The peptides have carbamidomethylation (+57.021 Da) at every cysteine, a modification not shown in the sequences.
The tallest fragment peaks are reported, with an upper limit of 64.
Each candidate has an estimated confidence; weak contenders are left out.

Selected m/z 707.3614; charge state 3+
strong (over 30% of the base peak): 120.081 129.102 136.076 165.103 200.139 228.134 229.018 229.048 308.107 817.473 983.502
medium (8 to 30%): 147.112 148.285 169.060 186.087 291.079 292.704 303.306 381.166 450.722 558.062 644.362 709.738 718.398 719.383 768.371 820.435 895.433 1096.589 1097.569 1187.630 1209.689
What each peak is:
147.112 y1
719.383 y6
820.435 y7
983.502 y8
1096.589 y9
1209.689 y10
308.107 b2
129.102 y1-H2O
120.081 imm. F
136.076 imm. Y
Putative peptide: FCLQYGAALIYTSVKEEK, good, 90%
Modifications: only the fixed ones
Elemental formula: C97H150N22O29S
Matched intensity: 40%
Bond coverage: 7 of 17
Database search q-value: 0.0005
Protein match: Cytoplasmic dynein 1 light intermediate chain 2 (DYNC1LI2, O43237)
Species: Homo sapiens
Measured neutral mass: 2119.062 Da
Order not shown by the fragments: F1-C2, L3-A8, S13-E17

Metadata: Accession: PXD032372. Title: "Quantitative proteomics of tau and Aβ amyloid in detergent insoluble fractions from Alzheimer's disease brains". The sample was prepared from Homo sapiens. Enzymatic digestion was performed using trypsin. For these measurements the instrument was Orbitrap Eclipse and fragmentation was done by HCD.